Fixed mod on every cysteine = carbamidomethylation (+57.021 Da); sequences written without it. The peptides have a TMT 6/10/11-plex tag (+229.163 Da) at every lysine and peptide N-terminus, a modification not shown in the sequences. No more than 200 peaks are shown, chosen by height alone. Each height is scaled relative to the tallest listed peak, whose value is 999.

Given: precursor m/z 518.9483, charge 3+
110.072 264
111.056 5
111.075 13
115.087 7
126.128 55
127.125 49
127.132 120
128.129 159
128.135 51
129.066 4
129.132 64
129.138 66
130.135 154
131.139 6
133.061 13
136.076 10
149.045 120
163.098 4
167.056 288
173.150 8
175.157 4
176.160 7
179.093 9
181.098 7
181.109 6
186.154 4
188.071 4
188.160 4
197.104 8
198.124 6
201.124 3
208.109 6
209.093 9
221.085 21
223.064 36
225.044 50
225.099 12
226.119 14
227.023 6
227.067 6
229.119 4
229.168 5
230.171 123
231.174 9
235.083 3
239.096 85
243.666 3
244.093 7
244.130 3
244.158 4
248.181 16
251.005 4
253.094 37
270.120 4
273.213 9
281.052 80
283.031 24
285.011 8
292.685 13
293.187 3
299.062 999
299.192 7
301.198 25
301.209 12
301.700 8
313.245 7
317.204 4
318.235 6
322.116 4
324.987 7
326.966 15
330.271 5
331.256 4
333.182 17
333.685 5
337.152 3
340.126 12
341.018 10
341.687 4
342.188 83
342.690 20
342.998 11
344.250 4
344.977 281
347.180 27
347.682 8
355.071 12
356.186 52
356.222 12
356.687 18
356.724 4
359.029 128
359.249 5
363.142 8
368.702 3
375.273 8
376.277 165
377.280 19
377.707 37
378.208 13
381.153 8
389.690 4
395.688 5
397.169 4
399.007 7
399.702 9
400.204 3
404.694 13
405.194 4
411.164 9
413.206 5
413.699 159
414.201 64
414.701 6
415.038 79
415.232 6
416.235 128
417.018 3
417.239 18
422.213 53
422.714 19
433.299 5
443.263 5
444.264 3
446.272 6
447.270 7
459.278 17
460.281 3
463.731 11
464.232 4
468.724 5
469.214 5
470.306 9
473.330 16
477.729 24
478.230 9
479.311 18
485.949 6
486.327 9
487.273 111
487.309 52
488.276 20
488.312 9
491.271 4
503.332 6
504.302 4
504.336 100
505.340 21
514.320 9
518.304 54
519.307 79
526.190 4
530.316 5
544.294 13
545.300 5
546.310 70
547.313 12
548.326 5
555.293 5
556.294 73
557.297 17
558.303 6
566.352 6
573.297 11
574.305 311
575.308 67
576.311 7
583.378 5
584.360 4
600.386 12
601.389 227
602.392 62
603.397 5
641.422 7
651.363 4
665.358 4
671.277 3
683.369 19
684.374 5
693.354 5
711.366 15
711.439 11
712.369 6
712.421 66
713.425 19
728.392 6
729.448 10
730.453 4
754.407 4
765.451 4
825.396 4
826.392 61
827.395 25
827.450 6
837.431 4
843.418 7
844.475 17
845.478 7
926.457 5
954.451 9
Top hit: AN[+0.9840]ASHDQPQK
Conf.: 99%
Protein: V-type immunoglobulin domain-containing suppressor of T-cell activation (Vsir, Q9D659)
Protein positions: 106-115
Taxon: Mus musculus
Order not fixed by the main ion series: none
Ions assigned: 110.07 Imm-H, 111.08 Imm-H iso1, 126.13 tag reporter, 127.13 tag reporter, 127.13 tag reporter, 128.13 tag reporter, 128.14 tag reporter, 129.13 tag reporter, 129.14 tag reporter, 130.14 tag reporter, 131.14 tag reporter, 197.10 SH-CO internal, 198.12 QP-CO internal, 225.10 SH internal, 226.12 QP internal, 230.17 tag ion, 231.17 tag ion iso1, 244.09 DQ internal, 244.16 y(2)-NH3^2, 253.09 HD internal, 273.21 a(1), 292.69 y(3)-NH3^2, 293.19 y(3)-NH3^2 iso1, 301.20 y(3)^2, 301.21 b(1), 301.70 y(3)^2 iso1, 322.12 SHD-H2O internal, 340.13 SHD internal, 347.18 b(5)-H2O^2, 347.68 b(5)-H2O^2 iso1, 356.19 b(5)^2, 356.69 b(5)^2 iso1, 359.25 y(1)-NH3, 376.28 y(1), 377.28 y(1) iso1, 381.15 HDQ internal, 404.69 b(6)-H2O^2, 405.19 b(6)-H2O^2 iso1, 411.16 N[+0.9840]ASH internal, 413.70 b(6)^2, 414.20 b(6)^2 iso1, 414.70 b(6)^2 iso2, 416.24 b(2), 417.24 b(2) iso1, 459.28 a(3), 460.28 a(3) iso1, 468.72 b(7)-H2O^2, 469.21 b(7)-NH3^2, 477.73 b(7)^2, 478.23 b(7)^2 iso1, 486.33 y(2)-H2O, 487.27 b(3), 487.31 y(2)-NH3, 488.28 b(3) iso1, 488.31 y(2)-NH3 iso1, 491.27 y(6)^2, 504.34 y(2), 505.34 y(2) iso1, 546.31 a(4), 547.31 a(4) iso1, 548.33 a(4) iso2, 556.29 b(4)-H2O, 557.30 b(4)-H2O iso1, 558.30 b(4)-H2O iso2, 574.31 b(4), 575.31 b(4) iso1, 576.31 b(4) iso2, 583.38 y(3)-H2O, 584.36 y(3)-NH3, 601.39 y(3), 602.39 y(3) iso1, 603.40 y(3) iso2, 683.37 a(5), 684.37 a(5) iso1, 693.35 b(5)-H2O, 711.37 b(5), 711.44 y(4)-H2O, 712.37 b(5) iso1, 712.42 y(4)-NH3, 713.43 y(4)-NH3 iso1, 729.45 y(4), 730.45 y(4) iso1, 826.39 b(6), 827.40 b(6) iso1, 827.45 y(5)-NH3, 844.48 y(5), 845.48 y(5) iso1, 926.46 a(7), 954.45 b(7)

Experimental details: The sample material stems from Mus musculus. Sample details: strain: C57BL/6J; material: pancreatic islets.